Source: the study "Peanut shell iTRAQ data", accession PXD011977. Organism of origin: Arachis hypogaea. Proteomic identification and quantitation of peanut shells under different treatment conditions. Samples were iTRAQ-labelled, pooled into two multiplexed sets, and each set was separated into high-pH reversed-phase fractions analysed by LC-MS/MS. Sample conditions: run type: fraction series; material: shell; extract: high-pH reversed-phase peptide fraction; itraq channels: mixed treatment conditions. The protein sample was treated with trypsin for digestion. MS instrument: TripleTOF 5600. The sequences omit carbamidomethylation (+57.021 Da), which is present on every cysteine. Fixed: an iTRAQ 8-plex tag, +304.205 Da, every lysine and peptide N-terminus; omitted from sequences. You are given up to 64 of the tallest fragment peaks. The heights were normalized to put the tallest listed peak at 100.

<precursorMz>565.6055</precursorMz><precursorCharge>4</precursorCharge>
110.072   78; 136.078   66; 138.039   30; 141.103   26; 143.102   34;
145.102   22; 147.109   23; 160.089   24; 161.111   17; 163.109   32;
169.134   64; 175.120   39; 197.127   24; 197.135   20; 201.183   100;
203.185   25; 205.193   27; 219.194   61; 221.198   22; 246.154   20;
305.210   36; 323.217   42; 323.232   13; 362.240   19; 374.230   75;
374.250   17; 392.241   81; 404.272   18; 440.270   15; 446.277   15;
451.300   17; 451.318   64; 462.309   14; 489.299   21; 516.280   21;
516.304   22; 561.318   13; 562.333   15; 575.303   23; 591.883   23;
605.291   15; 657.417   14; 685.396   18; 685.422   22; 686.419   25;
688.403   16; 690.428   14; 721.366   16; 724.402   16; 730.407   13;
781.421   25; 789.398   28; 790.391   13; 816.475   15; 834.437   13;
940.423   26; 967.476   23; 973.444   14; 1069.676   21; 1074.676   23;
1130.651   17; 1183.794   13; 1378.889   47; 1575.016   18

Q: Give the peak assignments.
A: 451.32 -> y1 +K, 1069.68 -> y4 +ADK, 591.88 -> y5(2+) +I, 1378.89 -> y7 +PV, 1575.02 -> y9 +PV, 392.24 -> b1 +S, 489.30 -> b2 +P, 685.42 -> b4 +PV, 305.21 -> cleaved tag

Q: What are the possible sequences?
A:
- SPPVPVPVIADKK, 99%

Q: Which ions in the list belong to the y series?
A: y1, y4, y5, y7 and y9.

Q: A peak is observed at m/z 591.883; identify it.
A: Ion: y5(2+). m/z: 591.883. Corresponds to the last 5 residues (IADKK), charge 2+.

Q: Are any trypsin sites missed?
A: The count is 1, after K12.

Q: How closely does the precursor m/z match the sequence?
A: Calculated m/z: 565.6105; error: -8.9 ppm.